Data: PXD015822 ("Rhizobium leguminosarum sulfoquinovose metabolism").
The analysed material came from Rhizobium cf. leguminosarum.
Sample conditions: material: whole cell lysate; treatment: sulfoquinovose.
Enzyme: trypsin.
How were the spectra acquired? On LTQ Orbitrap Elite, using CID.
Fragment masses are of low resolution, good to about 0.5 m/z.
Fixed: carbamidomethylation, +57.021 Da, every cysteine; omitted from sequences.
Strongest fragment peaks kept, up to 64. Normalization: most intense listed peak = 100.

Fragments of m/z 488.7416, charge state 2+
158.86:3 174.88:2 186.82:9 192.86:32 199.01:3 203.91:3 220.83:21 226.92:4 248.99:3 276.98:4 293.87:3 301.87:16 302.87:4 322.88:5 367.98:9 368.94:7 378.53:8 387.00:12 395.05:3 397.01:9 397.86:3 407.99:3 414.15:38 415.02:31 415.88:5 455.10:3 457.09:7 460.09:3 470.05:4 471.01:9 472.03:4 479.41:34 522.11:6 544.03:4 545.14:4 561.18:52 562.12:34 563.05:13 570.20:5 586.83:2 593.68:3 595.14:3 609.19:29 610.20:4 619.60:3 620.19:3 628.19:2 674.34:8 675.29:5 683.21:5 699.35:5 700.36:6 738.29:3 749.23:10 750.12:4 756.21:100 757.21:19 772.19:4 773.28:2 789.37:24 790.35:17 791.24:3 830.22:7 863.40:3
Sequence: GYFSEVFK, probability 98%
Molecular formula: C48H65N9O13; Monoisotopic mass: 975.4702 Da; Precursor mass error: -1.6 ppm; Share of listed intensity explained: 41%; Backbone bonds with an ion: 6 of 7; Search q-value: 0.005; Measured neutral mass: 975.469 Da; Order taken from the database: E5-V6
Peak identities: 522.11 [y4+], 609.19 [y5+], 756.21 [y6+], 378.53 [y6++], 460.09 [y7++], 220.83 [b2+], 367.98 [b3+], 455.10 [b4+], 683.21 [b6+], 830.22 [b7+], 276.98 [y2-NH3+], 738.29 [y6-H2O+], 192.86 [a2+], 479.41 [p-H2O++], 610.20 [y5+ iso1], 757.21 [y6+ iso1]